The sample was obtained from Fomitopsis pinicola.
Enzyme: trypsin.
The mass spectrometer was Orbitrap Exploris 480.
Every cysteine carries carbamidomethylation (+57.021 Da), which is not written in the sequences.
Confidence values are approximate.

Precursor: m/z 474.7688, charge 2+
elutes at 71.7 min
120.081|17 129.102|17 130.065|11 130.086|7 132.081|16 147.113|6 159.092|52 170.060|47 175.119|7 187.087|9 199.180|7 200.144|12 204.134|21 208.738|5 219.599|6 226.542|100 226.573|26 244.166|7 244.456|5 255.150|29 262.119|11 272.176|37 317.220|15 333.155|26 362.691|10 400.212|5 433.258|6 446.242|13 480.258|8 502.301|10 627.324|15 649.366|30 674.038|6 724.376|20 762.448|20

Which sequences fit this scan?
1) WLFNAIGK	secure

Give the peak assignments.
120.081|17[imm F] 129.102|17[y1-H2O] 130.065|11[unknown] 130.086|7[y1-NH3] 132.081|16[unknown] 147.113|6[y1] 159.092|52[imm W] 170.060|47[unknown] 175.119|7[unknown] 187.087|9[unknown] 199.180|7[unknown] 200.144|12[unknown] 204.134|21[y2] 208.738|5[unknown] 219.599|6[unknown] 226.542|100[unknown] 226.573|26[unknown] 244.166|7[unknown] 244.456|5[unknown] 255.150|29[unknown] 262.119|11[unknown] 272.176|37[a2] 317.220|15[y3] 333.155|26[internal FNA] 362.691|10[unknown] 400.212|5[unknown] 433.258|6[unknown] 446.242|13[internal LFNA] 480.258|8[unknown] 502.301|10[y5] 627.324|15[unknown] 649.366|30[y6] 674.038|6[unknown] 724.376|20[unknown] 762.448|20[y7]

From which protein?
Chitin synthase (DAEQUDRAFT_722681, A0A165SV25, Daedalea quercina), residues 334 to 341; the same sequence is also encoded elsewhere (other genes: 1).

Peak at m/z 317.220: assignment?
It is y3 at m/z 317.220: the last 3 residues (IGK), charge 1+.